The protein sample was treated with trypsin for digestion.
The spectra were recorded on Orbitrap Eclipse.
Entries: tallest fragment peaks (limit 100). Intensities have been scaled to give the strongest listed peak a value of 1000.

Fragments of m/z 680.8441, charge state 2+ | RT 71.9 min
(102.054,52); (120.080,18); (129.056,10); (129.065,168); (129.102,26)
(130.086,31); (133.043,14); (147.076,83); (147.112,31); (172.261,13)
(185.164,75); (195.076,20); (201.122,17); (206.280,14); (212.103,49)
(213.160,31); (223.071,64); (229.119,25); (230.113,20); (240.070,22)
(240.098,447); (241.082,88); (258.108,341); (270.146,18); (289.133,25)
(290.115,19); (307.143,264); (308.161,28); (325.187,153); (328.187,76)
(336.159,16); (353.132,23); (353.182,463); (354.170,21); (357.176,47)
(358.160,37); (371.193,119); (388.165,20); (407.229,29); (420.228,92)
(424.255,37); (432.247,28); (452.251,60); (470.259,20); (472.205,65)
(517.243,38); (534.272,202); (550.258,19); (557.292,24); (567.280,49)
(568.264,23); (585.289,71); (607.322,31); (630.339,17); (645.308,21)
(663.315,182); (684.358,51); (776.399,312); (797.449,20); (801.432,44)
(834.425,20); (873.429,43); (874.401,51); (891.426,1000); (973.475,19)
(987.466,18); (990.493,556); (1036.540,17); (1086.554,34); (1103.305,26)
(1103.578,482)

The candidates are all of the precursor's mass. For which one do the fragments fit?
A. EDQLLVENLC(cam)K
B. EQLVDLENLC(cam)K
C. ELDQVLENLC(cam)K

Choose B, EQLVDLENLC(cam)K. Match counts for b and y ions: 5 for A, 13 for B and 8 for C.

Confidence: 99%
What each peak is: y7 at 891.43; y8 at 990.49; y9 at 1103.58; b3-18 at 353.18; b2-18 at 240.10; b2 at 258.11; y6 at 776.40; y2 at 307.14; y4 at 534.27; y5 at 663.32; b3 at 371.19; y3 at 420.23; b2-17 at 241.08; int(LVD) at 328.19; int(LV-28) at 185.16; b5 at 585.29; int(DLEN) at 472.21; b4-18 at 452.25; a1 at 102.05; y7-17 at 874.40; b5-18 at 567.28; int(LEN) at 357.18; y4-17 at 517.24; int(DLE) at 358.16; y9-17 at 1086.55; y1-17 at 130.09; int(LV) at 213.16; y1 at 147.11; y10-18(2+) at 607.32; y1-18 at 129.10; int(DL) at 229.12; y2-18 at 289.13; a5 at 557.29; b5-17 at 568.26; y5-18 at 645.31; b3-17 at 354.17; b4 at 470.26; a2 at 230.11; int(NLC(cam)) at 388.17; y2-17 at 290.12; y8-17 at 973.48; b9-18 at 1036.54; int(DL-28) at 201.12; Imm-C(cam) at 133.04